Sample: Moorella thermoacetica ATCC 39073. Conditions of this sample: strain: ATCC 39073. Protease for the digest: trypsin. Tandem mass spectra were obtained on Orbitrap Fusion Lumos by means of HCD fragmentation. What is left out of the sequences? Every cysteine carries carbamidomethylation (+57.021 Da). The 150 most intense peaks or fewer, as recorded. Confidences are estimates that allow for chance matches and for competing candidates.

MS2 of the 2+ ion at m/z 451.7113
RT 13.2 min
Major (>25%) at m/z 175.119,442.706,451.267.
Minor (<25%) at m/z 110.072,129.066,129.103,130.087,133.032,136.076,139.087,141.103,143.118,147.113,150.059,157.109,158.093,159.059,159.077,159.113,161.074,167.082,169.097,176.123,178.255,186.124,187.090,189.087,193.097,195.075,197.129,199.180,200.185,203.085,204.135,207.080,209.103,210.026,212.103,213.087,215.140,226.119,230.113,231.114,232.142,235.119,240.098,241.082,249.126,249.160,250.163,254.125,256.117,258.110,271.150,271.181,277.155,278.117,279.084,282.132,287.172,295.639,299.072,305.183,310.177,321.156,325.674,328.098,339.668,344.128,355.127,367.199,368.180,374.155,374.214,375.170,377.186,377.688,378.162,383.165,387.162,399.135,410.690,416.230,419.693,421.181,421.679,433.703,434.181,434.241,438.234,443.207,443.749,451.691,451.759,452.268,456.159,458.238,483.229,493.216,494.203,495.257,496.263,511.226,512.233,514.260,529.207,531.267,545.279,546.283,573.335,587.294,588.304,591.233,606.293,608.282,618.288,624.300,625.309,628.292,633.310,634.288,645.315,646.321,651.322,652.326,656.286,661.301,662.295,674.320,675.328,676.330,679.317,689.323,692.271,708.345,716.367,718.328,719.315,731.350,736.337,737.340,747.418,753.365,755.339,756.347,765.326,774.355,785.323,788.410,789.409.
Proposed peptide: QENRPAGM 99%
Modified residues: none
Monoisotopic mass: 901.4076 Da
Error: +0.5 ppm
Share of listed intensity explained: 26%
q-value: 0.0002
Specificity: one end was not made by the enzyme
Annotation: 442.706 (prec-H2O 2+), 511.226 (b(4)-NH3), 645.315 (y(6)), 736.337 (b(7)-NH3), 150.059 (y(1)), 377.186 (b(7) 2+), 207.080 (y(2)), 679.317 (b(6)-NH3), 774.355 (y(7)), 375.170 (y(4)), 443.207 (prec-H2O 2+ isotope), 240.098 (b(2)-H2O), 531.267 (y(5)), 646.321 (y(6) isotope), 256.117 (b(4)-NH3 2+), 241.082 (b(2)-NH3), 753.365 (b(7)), 339.668 (b(6)-H2O 2+), 737.340 (b(7)-NH3 isotope), 230.113 (a(2)), 368.180 (b(7)-H2O 2+), 226.119 (int(PAG)), 512.233 (b(4)-NH3 isotope), 355.127 (b(3)-NH3), 628.292 (y(6)-NH3), 608.282 (b(5)-NH3), 377.688 (b(7) 2+ isotope), 258.110 (b(2)), 278.117 (y(3))